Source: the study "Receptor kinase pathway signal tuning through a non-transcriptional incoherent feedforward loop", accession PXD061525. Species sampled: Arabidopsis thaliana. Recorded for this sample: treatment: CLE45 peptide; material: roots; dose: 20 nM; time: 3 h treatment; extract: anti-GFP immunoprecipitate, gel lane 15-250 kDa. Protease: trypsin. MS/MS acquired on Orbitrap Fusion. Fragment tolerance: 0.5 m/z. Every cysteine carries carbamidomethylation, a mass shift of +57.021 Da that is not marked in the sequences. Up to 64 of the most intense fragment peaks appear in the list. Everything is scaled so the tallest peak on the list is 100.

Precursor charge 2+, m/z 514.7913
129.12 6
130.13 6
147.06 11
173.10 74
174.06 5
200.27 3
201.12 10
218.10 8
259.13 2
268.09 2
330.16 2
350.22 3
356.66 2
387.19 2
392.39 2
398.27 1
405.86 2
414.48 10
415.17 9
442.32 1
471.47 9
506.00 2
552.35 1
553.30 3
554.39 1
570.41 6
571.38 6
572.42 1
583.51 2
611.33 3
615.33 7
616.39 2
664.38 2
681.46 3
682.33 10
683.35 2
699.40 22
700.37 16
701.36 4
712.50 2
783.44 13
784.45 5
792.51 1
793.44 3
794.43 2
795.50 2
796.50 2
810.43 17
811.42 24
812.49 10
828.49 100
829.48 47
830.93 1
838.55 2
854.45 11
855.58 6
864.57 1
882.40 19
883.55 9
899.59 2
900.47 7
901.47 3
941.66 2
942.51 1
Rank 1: SIEERPVAK - 99%
PTMs: none | Calculated monoisotopic mass: 1027.5662 Da | Share of listed intensity explained: 82% | Cleavages seen: 7 of 8 | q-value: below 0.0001 | Order taken from the database: P6-V7
Fragment ions: 129.12 y1-H2O | 130.13 y1-NH3 | 147.06 y1 | 173.10 a2 | 201.12 b2 | 218.10 y2 | 330.16 b3 | 350.22 y6++ | 415.17 y7++ | 471.47 y8++ | 506.00 precursor-H2O++ | 553.30 y5-NH3 | 554.39 y5-NH3 isotope | 570.41 y5 | 615.33 b5 | 616.39 b5 isotope | 681.46 y6-H2O | 682.33 y6-NH3 | 683.35 y6-NH3 isotope | 699.40 y6 | 783.44 a7 | 793.44 b7-H2O | 810.43 y7-H2O | 811.42 b7 | 812.49 b7 isotope | 828.49 y7 | 829.48 y7 isotope | 854.45 a8 | 882.40 b8 | 883.55 b8 isotope | 941.66 y8 | 942.51 y8 isotope